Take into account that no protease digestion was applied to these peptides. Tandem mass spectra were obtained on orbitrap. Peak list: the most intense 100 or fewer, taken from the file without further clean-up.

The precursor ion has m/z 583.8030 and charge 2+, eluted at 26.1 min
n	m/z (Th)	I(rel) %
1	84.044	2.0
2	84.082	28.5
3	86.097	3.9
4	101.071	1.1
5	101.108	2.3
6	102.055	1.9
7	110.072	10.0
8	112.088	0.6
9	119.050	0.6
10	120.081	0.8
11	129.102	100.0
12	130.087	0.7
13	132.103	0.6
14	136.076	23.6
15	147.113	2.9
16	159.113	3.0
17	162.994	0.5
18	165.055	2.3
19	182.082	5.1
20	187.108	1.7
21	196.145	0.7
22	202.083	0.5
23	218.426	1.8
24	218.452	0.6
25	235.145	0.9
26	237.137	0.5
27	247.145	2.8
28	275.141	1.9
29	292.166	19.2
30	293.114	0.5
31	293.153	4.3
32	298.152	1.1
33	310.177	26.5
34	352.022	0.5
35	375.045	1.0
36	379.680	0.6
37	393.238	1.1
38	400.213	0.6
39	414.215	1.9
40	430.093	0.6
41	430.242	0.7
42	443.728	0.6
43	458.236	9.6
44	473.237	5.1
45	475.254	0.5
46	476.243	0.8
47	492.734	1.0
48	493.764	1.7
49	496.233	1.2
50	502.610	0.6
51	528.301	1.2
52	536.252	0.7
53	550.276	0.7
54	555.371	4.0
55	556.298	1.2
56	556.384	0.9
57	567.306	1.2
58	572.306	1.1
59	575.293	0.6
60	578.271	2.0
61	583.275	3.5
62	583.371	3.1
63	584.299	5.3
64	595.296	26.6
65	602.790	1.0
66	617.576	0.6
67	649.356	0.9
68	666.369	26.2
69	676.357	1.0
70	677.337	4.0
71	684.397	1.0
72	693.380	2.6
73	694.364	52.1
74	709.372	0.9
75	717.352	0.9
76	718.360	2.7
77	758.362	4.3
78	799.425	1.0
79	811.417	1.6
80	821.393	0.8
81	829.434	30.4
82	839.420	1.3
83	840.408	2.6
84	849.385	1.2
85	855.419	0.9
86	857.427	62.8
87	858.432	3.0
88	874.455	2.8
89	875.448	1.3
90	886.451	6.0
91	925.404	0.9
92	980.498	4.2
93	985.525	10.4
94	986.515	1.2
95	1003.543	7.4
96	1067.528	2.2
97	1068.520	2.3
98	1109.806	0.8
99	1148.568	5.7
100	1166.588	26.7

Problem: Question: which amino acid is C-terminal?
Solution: Residue: tyrosine (Y).

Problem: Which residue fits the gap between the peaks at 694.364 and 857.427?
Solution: The distance between the peaks is 163.063, which fits the residue mass of tyrosine (Y), 163.063.

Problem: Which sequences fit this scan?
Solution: VSDRHVYKY
Confidence in the match: 0.99

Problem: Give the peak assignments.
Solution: {"857.427": "b7", "694.364": "b6", "829.434": "a7", "84.082": "immonium K-NH3", "595.296": "b5", "310.177": "y2", "666.369": "a6", "136.076": "immonium Y", "292.166": "y2-H2O", "985.525": "b8", "110.072": "immonium H", "458.236": "b4", "182.082": "y1", "473.237": "y3", "293.153": "y2-NH3", "980.498": "y7", "677.337": "b6-NH3", "858.432": "b7 M+1", "159.113": "a2", "840.408": "b7-NH3", "101.108": "immonium K", "1067.528": "y8", "578.271": "b5-NH3", "187.108": "b2", "839.420": "b7-H2O", "556.298": "RHVY internal", "298.152": "b5++", "393.238": "RHV internal", "572.306": "y4", "676.357": "b6-H2O", "709.372": "y5", "430.242": "a4", "112.088": "immonium R-NH3", "575.293": "parent-NH3++", "237.137": "HV internal"}

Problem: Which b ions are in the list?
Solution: b2, b4, b5, b6, b7 and b8.

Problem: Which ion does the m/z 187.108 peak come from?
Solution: The identity of the m/z 187.108 peak is b2: the first 2 residues (VS), charge 1+.

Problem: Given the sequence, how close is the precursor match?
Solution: The calculated m/z is 583.8013, so the error is +2.9 ppm.